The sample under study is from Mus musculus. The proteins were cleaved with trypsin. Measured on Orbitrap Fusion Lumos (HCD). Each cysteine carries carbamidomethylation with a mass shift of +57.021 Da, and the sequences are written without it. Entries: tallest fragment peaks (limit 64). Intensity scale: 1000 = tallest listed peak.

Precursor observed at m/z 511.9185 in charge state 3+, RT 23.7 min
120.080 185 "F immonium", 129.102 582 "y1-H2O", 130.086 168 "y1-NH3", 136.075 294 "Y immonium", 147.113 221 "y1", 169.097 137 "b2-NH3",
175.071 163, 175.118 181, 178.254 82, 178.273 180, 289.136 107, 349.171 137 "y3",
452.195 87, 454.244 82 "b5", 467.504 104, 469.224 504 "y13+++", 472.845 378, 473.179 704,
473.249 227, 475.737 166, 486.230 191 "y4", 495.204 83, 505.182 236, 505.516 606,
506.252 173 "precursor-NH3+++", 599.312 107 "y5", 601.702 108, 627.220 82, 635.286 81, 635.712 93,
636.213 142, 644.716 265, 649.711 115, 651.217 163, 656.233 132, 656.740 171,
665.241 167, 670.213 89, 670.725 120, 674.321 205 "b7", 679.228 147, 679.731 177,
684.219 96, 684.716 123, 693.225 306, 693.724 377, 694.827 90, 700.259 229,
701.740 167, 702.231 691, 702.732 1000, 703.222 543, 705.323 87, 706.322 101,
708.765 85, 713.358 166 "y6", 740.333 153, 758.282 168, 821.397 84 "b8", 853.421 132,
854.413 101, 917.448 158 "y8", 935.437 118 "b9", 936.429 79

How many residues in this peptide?
Peptide length = 14 residues.

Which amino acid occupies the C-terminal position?
Lysine, K.

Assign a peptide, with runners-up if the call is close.
KGPNGYGFNLHSDK
ID confidence: 0.99